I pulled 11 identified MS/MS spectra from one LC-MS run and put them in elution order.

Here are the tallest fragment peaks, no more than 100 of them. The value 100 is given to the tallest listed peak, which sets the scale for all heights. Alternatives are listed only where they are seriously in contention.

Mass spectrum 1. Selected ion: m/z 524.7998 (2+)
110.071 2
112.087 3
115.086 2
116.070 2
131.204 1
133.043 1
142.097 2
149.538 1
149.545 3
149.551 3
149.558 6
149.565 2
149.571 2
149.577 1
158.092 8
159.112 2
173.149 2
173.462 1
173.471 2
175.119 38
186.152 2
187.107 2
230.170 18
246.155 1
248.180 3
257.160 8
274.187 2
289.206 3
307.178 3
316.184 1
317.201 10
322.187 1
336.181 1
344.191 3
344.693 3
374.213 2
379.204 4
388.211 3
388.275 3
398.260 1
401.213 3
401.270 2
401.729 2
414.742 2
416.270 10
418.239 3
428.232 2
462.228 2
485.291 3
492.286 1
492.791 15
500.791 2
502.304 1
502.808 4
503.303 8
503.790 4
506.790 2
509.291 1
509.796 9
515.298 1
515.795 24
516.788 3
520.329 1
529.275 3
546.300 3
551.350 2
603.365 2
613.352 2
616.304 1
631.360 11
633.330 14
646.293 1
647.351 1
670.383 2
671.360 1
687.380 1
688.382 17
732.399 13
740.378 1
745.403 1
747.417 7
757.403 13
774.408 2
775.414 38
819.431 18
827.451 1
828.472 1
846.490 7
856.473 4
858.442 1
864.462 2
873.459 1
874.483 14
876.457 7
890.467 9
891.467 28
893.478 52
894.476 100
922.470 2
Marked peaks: {"175.119": "y(1)", "274.187": "y(2)", "418.239": "y(4)", "546.300": "y(5)", "633.330": "y(6)", "732.399": "y(7)", "317.201": "b(1)", "416.270": "b(2)", "503.303": "b(3)", "631.360": "b(4)", "688.382": "b(5)", "775.414": "b(6)", "874.483": "b(7)", "158.092": "y(1)-NH3", "257.160": "y(2)-NH3", "344.191": "y(3)-NH3", "401.213": "y(4)-NH3", "529.275": "y(5)-NH3", "616.304": "y(6)-NH3", "398.260": "b(2)-H2O", "485.291": "b(3)-H2O", "613.352": "b(4)-H2O", "671.360": "b(5)-NH3", "757.403": "b(6)-H2O", "856.473": "b(7)-H2O", "289.206": "a(1)", "388.275": "a(2)", "603.365": "a(4)", "747.417": "a(6)", "846.490": "a(7)", "515.795": "precursor-H2O++", "159.112": "internal-VS-CO", "187.107": "internal-VS", "112.087": "Imm-R-NH3", "230.170": "whole tag"}
Candidate peptides:
1. [TMT6plex]-SVSQGSVR - 0.99
Precursor mass error: -2.4 ppm; Share of listed intensity explained: 46%; Bonds covered: 7 of 7; Organism: Chaetomium thermophilum

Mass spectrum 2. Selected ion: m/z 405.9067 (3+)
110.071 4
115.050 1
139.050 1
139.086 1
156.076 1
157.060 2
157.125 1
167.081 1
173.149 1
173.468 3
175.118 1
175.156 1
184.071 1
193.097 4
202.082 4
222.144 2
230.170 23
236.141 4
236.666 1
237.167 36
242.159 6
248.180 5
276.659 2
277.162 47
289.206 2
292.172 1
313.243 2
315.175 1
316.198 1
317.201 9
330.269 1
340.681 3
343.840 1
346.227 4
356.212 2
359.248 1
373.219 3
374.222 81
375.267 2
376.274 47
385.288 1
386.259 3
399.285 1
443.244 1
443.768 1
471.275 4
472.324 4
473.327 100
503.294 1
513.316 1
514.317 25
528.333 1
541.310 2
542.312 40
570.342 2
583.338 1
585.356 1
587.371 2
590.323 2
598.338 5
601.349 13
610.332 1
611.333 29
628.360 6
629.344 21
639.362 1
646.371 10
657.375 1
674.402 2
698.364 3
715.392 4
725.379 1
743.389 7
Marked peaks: {"376.274": "y(1)", "473.327": "y(2)", "237.167": "y(2)++", "587.371": "y(3)", "674.402": "y(4)", "373.219": "y(5)++", "317.201": "b(1)", "374.222": "b(2)", "471.275": "b(3)", "542.312": "b(4)", "629.344": "b(5)", "743.389": "b(6)", "359.248": "y(1)-NH3", "570.342": "y(3)-NH3", "657.375": "y(4)-NH3", "356.212": "b(2)-H2O", "611.333": "b(5)-H2O", "725.379": "b(6)-H2O", "289.206": "a(1)", "346.227": "a(2)", "514.317": "a(4)", "601.349": "a(5)", "715.392": "a(6)", "184.071": "internal-SN-H2O", "202.082": "internal-SN", "230.170": "whole tag"}
Candidate peptides:
1. [TMT6plex]-SGPASNPK[TMT6plex] - 0.99
Precursor mass error: -3.5 ppm; Share of listed intensity explained: 76%; Bonds covered: 7 of 7; Organism: Chaetomium thermophilum

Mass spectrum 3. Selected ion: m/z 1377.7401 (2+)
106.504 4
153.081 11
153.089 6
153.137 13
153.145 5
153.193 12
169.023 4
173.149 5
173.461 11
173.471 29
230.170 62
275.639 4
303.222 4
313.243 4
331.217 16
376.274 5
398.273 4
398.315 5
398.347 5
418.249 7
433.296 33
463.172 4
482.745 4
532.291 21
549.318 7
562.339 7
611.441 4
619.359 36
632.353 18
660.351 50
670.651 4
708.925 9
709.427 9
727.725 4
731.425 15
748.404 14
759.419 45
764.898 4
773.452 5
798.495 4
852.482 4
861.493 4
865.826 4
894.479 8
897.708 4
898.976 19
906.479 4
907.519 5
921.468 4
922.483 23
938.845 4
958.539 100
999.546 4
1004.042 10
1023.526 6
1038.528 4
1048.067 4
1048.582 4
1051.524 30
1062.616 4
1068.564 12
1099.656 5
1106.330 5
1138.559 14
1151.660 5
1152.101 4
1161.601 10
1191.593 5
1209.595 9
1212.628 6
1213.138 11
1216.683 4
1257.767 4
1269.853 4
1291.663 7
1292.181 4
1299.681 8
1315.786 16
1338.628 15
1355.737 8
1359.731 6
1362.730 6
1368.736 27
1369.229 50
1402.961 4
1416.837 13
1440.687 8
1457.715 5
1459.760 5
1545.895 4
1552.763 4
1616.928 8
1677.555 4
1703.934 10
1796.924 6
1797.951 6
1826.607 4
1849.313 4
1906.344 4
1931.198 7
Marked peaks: {"376.274": "y(1)", "433.296": "y(2)", "562.339": "y(3)", "619.359": "y(4)", "748.404": "y(5)", "861.493": "y(6)", "958.539": "y(7)", "1315.786": "y(8)", "1416.837": "y(9)", "708.925": "y(9)++", "1545.895": "y(10)", "773.452": "y(10)++", "1616.928": "y(11)", "1703.934": "y(12)", "852.482": "y(12)++", "1048.067": "y(15)++", "1212.628": "y(18)++", "331.217": "b(1)", "418.249": "b(2)", "532.291": "b(3)", "660.351": "b(4)", "759.419": "b(5)", "922.483": "b(6)", "1051.524": "b(7)", "1138.559": "b(8)", "1209.595": "b(9)", "1338.628": "b(10)", "1796.924": "b(12)", "898.976": "b(12)++", "1004.042": "b(14)++", "1068.564": "b(15)++", "1161.601": "b(17)++", "1191.593": "b(9)-H2O", "303.222": "a(1)", "632.353": "a(4)", "731.425": "a(5)", "1023.526": "a(7)", "1368.736": "precursor-H2O++", "1369.229": "precursor-NH3++", "230.170": "whole tag", "709.427": "y(9)++ isotope", "1213.138": "y(18)++ isotope"}
Candidate peptides:
1. [TMT6plex]-TSNQVYESAETK[TMT6plex]PLEGEGK[TMT6plex] - 0.99
Precursor mass error: -1.3 ppm; Share of listed intensity explained: 70%; Bonds covered: 18 of 18; Organism: Chaetomium thermophilum

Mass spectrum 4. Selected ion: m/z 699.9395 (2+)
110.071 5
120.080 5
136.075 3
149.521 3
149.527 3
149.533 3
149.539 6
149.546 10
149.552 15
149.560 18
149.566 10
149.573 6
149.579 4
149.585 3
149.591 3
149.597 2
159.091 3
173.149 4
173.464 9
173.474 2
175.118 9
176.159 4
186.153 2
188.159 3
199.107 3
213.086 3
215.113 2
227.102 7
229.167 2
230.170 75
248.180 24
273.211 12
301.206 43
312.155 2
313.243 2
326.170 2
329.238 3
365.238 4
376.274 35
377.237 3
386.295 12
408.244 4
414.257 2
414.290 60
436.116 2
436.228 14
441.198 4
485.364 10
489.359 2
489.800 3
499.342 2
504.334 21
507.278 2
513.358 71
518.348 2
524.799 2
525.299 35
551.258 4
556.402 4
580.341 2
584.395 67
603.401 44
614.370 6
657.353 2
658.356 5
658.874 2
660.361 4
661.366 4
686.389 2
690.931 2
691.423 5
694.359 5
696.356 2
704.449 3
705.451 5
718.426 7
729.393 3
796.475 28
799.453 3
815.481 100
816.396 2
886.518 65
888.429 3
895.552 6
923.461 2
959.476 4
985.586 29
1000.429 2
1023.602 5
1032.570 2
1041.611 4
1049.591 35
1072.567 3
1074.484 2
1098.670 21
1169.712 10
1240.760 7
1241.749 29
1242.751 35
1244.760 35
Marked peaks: {"376.274": "y(1)", "504.334": "y(2)", "603.401": "y(3)", "718.426": "y(4)", "815.481": "y(5)", "408.244": "y(5)++", "886.518": "y(6)", "985.586": "y(7)", "1098.670": "y(8)", "301.206": "b(1)", "414.290": "b(2)", "513.358": "b(3)", "584.395": "b(4)", "796.475": "b(6)", "895.552": "b(7)", "1023.602": "b(8)", "273.211": "a(1)", "386.295": "a(2)", "485.364": "a(3)", "556.402": "a(4)", "690.931": "precursor-H2O++", "691.423": "precursor-NH3++", "213.086": "internal-PD", "312.155": "internal-PDV", "230.170": "whole tag"}
Candidate peptides:
1. [TMT6plex]-ALVAPDVQK[TMT6plex] - 0.99
Precursor mass error: -0.2 ppm; Share of listed intensity explained: 60%; Bonds covered: 8 of 8; Organism: Chaetomium thermophilum

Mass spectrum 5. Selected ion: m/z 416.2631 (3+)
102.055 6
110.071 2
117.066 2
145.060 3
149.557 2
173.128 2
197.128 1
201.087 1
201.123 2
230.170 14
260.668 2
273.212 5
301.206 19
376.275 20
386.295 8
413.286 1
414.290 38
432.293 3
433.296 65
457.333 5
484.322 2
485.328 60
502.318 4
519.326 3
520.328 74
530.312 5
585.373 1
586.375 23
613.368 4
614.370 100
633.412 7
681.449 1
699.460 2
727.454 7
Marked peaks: {"376.275": "y(1)", "433.296": "y(2)", "520.328": "y(3)", "260.668": "y(3)++", "633.412": "y(4)", "301.206": "b(1)", "414.290": "b(2)", "485.328": "b(3)", "614.370": "b(4)", "727.454": "b(5)", "502.318": "y(3)-H2O", "273.212": "a(1)", "386.295": "a(2)", "457.333": "a(3)", "586.375": "a(4)", "699.460": "a(5)", "117.066": "internal-SG-CO", "145.060": "internal-SG", "173.128": "internal-LS-CO", "201.087": "internal-AE", "201.123": "internal-LS", "102.055": "Imm-E", "230.170": "whole tag"}
Candidate peptides:
1. [TMT6plex]-AIAELSGK[TMT6plex] - 0.99
Precursor mass error: -1.9 ppm; Share of listed intensity explained: 95%; Bonds covered: 7 of 7; Organism: Chaetomium thermophilum

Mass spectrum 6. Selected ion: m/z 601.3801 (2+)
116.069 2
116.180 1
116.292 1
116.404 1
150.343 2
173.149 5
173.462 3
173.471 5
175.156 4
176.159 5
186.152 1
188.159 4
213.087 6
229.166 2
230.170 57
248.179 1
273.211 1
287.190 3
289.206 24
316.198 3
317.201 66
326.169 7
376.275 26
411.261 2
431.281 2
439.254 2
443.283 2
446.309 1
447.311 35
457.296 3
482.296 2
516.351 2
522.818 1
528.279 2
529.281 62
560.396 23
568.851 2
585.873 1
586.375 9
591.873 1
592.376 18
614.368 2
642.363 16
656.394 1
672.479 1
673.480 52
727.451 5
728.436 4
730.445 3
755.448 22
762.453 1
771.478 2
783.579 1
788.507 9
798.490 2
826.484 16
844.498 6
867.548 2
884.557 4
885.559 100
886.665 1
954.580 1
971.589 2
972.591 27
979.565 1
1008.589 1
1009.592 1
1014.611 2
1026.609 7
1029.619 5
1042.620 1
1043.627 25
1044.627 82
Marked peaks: {"376.275": "y(1)", "447.311": "y(2)", "560.396": "y(3)", "673.480": "y(4)", "788.507": "y(5)", "885.559": "y(6)", "443.283": "y(6)++", "317.201": "b(1)", "529.281": "b(3)", "642.363": "b(4)", "755.448": "b(5)", "826.484": "b(6)", "771.478": "y(5)-NH3", "867.548": "y(6)-H2O", "289.206": "a(1)", "614.368": "a(4)", "727.451": "a(5)", "798.490": "a(6)", "592.376": "precursor-H2O++", "213.087": "internal-PD", "326.169": "internal-PDL", "439.254": "internal-PDLL", "230.170": "whole tag"}
Candidate peptides:
1. [TMT6plex]-SPDLLAK[TMT6plex] - 0.99
Precursor mass error: -2.3 ppm; Share of listed intensity explained: 69%; Bonds covered: 6 of 6

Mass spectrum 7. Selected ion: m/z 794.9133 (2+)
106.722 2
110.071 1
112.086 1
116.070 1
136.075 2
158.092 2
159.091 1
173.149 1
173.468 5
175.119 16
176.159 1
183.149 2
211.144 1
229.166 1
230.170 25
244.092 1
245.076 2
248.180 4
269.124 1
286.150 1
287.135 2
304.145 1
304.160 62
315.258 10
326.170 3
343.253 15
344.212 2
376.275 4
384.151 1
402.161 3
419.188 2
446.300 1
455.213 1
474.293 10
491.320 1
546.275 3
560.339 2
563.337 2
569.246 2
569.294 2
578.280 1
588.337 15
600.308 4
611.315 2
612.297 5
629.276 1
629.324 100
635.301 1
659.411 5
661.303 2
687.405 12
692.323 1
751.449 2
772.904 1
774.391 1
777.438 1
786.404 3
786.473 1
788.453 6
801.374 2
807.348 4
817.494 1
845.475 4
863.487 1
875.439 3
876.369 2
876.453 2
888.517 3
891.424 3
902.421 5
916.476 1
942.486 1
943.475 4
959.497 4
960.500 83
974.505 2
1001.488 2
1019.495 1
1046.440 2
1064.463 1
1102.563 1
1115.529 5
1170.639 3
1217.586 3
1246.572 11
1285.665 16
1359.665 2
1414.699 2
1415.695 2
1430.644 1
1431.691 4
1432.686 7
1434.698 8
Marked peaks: {"175.119": "y(1)", "304.160": "y(2)", "419.188": "y(3)", "629.324": "y(5)", "801.374": "y(7)", "902.421": "y(8)", "1001.488": "y(9)", "1115.529": "y(10)", "1246.572": "y(11)", "343.253": "b(1)", "474.293": "b(2)", "588.337": "b(3)", "687.405": "b(4)", "788.453": "b(5)", "845.475": "b(6)", "960.500": "b(7)", "1170.639": "b(9)", "1285.665": "b(10)", "1414.699": "b(11)", "158.092": "y(1)-NH3", "286.150": "y(2)-H2O", "287.135": "y(2)-NH3", "402.161": "y(3)-NH3", "611.315": "y(5)-H2O", "612.297": "y(5)-NH3", "942.486": "b(7)-H2O", "943.475": "b(7)-NH3", "315.258": "a(1)", "446.300": "a(2)", "560.339": "a(3)", "659.411": "a(4)", "786.404": "precursor-NH3++", "183.149": "internal-PI-CO", "211.144": "internal-PI", "245.076": "internal-DE", "326.170": "internal-DPI", "455.213": "internal-PIDE", "112.086": "Imm-R-NH3", "230.170": "whole tag", "1415.695": "b(11) isotope"}
Candidate peptides:
1. [TMT6plex]-IMNVTGDPIDER - 0.99
Precursor mass error: -0.6 ppm; Share of listed intensity explained: 80%; Bonds covered: 10 of 11; Organism: Chaetomium thermophilum

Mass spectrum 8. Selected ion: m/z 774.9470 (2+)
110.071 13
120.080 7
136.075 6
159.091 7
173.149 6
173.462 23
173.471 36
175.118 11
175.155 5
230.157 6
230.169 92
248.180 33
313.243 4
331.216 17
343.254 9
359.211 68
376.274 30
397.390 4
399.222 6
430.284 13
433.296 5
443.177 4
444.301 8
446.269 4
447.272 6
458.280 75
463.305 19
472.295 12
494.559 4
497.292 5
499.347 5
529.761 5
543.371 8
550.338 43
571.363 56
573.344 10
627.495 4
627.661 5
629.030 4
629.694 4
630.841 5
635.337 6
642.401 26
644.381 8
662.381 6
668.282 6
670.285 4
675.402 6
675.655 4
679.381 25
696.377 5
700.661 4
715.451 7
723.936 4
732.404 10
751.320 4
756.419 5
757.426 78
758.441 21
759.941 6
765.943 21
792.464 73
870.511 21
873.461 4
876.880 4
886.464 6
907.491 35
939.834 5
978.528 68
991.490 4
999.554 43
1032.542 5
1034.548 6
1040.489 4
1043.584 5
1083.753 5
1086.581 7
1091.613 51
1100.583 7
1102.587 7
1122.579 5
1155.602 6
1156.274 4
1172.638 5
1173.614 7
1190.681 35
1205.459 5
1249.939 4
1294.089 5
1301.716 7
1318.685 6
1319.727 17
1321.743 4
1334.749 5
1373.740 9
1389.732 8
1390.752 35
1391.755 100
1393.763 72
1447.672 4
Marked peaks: {"376.274": "y(1)", "463.305": "y(2)", "550.338": "y(3)", "679.381": "y(4)", "792.464": "y(5)", "907.491": "y(6)", "978.528": "y(7)", "1091.613": "y(8)", "1190.681": "y(9)", "359.211": "b(1)", "458.280": "b(2)", "571.363": "b(3)", "642.401": "b(4)", "757.426": "b(5)", "870.511": "b(6)", "999.554": "b(7)", "1086.581": "b(8)", "1173.614": "b(9)", "1155.602": "b(9)-H2O", "331.216": "a(1)", "430.284": "a(2)", "543.371": "a(3)", "765.943": "precursor-H2O++", "399.222": "internal-VIAD", "230.169": "whole tag"}
Candidate peptides:
1. [TMT6plex]-EVIADLESSK[TMT6plex] - 0.99
Precursor mass error: -1.2 ppm; Share of listed intensity explained: 56%; Bonds covered: 9 of 9; Organism: Chaetomium thermophilum

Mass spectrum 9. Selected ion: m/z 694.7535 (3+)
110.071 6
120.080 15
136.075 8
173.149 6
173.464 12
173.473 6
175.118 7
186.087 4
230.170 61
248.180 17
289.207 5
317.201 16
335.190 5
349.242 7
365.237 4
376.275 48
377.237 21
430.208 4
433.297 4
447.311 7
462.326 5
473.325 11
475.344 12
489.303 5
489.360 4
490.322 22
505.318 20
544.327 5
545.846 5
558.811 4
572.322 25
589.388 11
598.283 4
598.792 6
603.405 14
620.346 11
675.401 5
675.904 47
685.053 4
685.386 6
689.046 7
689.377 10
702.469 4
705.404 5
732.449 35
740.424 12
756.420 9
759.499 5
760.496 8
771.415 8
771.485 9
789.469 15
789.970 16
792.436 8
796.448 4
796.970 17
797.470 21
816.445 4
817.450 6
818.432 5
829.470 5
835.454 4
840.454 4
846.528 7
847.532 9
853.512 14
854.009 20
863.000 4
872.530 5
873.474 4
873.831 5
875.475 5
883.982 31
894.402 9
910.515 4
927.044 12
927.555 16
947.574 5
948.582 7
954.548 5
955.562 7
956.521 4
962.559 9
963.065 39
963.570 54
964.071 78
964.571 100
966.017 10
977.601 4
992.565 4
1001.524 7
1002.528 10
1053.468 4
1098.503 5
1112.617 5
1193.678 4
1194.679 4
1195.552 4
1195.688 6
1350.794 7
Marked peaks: {"376.275": "y(1)", "505.318": "y(2)", "620.346": "y(3)", "977.601": "y(4)", "489.303": "y(4)++", "545.846": "y(5)++", "1350.794": "y(7)", "675.904": "y(7)++", "740.424": "y(8)++", "796.970": "y(9)++", "853.512": "y(10)++", "377.237": "b(1)", "490.322": "b(2)", "603.405": "b(3)", "732.449": "b(4)", "992.565": "b(6)", "789.469": "b(9)++", "349.242": "a(1)", "462.326": "a(2)", "964.571": "a(6)", "120.080": "Imm-F", "136.075": "Imm-Y", "230.170": "whole tag", "789.970": "b(9)++ isotope", "797.470": "y(9)++ isotope", "854.009": "y(10)++ isotope"}
Candidate peptides:
1. [TMT6plex]-FIIEPYLK[TMT6plex]DEK[TMT6plex] - 0.99
Precursor mass error: +0.3 ppm; Share of listed intensity explained: 45%; Bonds covered: 9 of 10; Organism: Chaetomium thermophilum

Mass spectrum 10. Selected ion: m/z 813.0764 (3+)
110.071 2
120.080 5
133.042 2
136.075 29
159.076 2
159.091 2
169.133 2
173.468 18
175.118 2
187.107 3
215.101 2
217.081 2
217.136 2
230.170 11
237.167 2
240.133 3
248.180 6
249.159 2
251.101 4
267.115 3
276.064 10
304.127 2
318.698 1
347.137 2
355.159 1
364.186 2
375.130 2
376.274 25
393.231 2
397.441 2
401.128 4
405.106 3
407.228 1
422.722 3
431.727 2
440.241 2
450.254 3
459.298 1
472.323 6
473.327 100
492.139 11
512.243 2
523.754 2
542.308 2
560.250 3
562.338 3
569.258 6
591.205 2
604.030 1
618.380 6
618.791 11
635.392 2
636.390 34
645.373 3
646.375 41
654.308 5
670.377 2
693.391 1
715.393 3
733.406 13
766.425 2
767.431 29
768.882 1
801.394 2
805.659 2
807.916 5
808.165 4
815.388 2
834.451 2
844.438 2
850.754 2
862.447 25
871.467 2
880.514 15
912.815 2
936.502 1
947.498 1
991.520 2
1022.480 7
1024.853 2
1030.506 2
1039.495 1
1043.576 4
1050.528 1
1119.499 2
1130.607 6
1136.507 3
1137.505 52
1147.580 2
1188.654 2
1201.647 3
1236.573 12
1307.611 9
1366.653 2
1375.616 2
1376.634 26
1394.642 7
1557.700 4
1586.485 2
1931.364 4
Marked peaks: {"376.274": "y(1)", "473.327": "y(2)", "237.167": "y(2)++", "636.390": "y(3)", "318.698": "y(3)++", "767.431": "y(4)", "880.514": "y(5)", "1043.576": "y(6)", "1130.607": "y(7)", "1201.647": "y(8)", "393.231": "b(1)", "450.254": "b(2)", "646.375": "b(4)", "733.406": "b(5)", "862.447": "b(6)", "1022.480": "b(7)", "1137.505": "b(8)", "1236.573": "b(9)", "1307.611": "b(10)", "1394.642": "b(11)", "1557.700": "b(12)", "618.380": "y(3)-H2O", "715.393": "b(5)-H2O", "844.438": "b(6)-H2O", "1119.499": "b(8)-H2O", "1376.634": "b(11)-H2O", "834.451": "a(6)", "1366.653": "a(11)", "159.076": "internal-AS", "187.107": "internal-VS", "215.101": "internal-DV", "217.081": "internal-SE", "251.101": "internal-SY", "276.064": "internal-C[Carbamidomethyl]D", "364.186": "internal-SYI", "375.130": "internal-C[Carbamidomethyl]DV", "405.106": "internal-EC[Carbamidomethyl]D", "492.139": "internal-SEC[Carbamidomethyl]D", "133.042": "Imm-C(cam)", "136.075": "Imm-Y", "230.170": "whole tag"}
Candidate peptides:
1. [TMT6plex]-YGPVSEC[Carbamidomethyl]DVASYIMYPK[TMT6plex] - 0.99
Precursor mass error: -1.5 ppm; Share of listed intensity explained: 76%; Bonds covered: 15 of 16; Organism: Chaetomium thermophilum

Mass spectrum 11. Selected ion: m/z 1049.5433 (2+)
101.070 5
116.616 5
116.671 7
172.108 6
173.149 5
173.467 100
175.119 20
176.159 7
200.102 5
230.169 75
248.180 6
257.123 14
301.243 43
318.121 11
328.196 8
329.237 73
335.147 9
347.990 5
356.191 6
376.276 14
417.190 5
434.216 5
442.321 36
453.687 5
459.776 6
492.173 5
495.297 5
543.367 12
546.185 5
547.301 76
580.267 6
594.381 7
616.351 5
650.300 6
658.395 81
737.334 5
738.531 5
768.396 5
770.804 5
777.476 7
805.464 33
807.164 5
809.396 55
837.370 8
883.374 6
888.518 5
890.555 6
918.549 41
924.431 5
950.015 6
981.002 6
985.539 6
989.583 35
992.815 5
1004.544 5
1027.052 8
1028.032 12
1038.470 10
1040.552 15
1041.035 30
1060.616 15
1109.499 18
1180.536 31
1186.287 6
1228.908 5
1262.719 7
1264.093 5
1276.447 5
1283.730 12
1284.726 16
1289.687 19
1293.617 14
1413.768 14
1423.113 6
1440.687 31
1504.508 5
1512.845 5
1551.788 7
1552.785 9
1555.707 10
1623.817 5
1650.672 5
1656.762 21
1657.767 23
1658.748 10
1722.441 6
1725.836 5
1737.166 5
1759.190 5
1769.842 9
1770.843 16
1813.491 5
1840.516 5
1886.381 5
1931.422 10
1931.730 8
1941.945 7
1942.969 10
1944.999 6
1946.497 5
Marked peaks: {"175.119": "y(1)", "335.147": "y(2)", "434.216": "y(3)", "547.301": "y(4)", "809.396": "y(6)", "924.431": "y(7)", "1038.470": "y(8)", "1109.499": "y(9)", "1180.536": "y(10)", "1293.617": "y(11)", "1440.687": "y(12)", "1555.707": "y(13)", "1656.762": "y(14)", "1769.842": "y(15)", "329.237": "b(1)", "442.321": "b(2)", "543.367": "b(3)", "658.395": "b(4)", "805.464": "b(5)", "918.549": "b(6)", "989.583": "b(7)", "1060.616": "b(8)", "1289.687": "b(10)", "1551.788": "b(12)", "318.121": "y(2)-NH3", "417.190": "y(3)-NH3", "301.243": "a(1)", "890.555": "a(6)", "1041.035": "precursor-NH3++", "257.123": "internal-AAN", "492.173": "internal-NDFD", "230.169": "whole tag", "1552.785": "b(12) isotope", "1657.767": "y(14) isotope", "1770.843": "y(15) isotope"}
Candidate peptides:
1. [TMT6plex]-VITDFLAANDFDLVC[Carbamidomethyl]R - 0.99
Precursor mass error: -2.2 ppm; Share of listed intensity explained: 63%; Bonds covered: 14 of 15; Organism: Chaetomium thermophilum

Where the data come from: Sampled organism(s): Thermochaetoides thermophila. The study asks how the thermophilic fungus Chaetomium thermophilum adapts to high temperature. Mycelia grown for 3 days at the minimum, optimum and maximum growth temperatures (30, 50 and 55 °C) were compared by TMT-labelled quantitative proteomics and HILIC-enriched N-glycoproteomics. Conditions of this sample: strain: CGMCC 3.17990; material: mycelium; medium: CCM medium; time: 3 days growth; temperature: 30, 50 and 55 °C mixed in one TMT set; fraction: 8. The proteins underwent trypsin digestion. Run on Q Exactive Plus, fragmented with HCD.